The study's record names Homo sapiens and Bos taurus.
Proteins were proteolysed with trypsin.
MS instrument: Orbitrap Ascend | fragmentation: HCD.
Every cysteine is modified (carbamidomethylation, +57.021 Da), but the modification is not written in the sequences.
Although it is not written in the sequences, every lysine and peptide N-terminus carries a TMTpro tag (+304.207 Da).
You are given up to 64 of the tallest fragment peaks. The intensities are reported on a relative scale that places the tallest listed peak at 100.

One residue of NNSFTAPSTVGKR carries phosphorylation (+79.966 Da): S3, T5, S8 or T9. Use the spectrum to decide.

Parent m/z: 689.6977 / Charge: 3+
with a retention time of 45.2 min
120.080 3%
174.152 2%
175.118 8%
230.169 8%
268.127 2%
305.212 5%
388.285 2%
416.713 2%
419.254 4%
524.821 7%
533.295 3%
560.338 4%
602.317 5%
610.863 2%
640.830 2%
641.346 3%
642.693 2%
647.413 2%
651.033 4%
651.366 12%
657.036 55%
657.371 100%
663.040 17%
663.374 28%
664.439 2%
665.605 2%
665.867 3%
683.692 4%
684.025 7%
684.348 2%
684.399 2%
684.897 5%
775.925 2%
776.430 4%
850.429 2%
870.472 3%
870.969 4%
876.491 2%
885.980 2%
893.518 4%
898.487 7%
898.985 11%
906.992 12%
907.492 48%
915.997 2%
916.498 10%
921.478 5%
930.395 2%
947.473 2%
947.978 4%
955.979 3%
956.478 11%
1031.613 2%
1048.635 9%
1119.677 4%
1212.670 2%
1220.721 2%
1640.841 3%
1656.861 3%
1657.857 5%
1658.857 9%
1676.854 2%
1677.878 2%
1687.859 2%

The site is S3: NNS(ph)FTAPSTVGKR. Modification at S3 explains y9++ at 610.863, y10++ at 684.399 and y9 at 1220.721; modification at T5 does not. Fits S3, not S8: y7++ at 524.821, y8++ at 560.338 and y7 at 1048.635. Evidence: y7++ at 524.821, y8++ at 560.338 and y7 at 1048.635. Fits S3. Does not fit T9.

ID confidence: 99%
Annotation: 120.080 is immonium F, 175.118 is y1, 305.212 is whole tag, 419.254 is b1, 524.821 is y7++, 533.295 is b2, 560.338 is y8++, 602.317 is b3-H3PO4, 610.863 is y9++, 647.413 is y3-NH3, 657.036 is precursor-H3PO4+++, 657.371 is precursor-H3PO4+++ 13C, 664.439 is y3, 683.692 is precursor-H2O+++, 684.025 is precursor-NH3+++, 684.399 is y10++, 775.925 is y12-H3PO4++, 776.430 is y12-H3PO4++ 13C, 850.429 is b5-H3PO4, 921.478 is b6-H3PO4, 930.395 is b5-H2O, 1031.613 is y7-NH3, 1048.635 is y7, 1119.677 is y8, 1220.721 is y9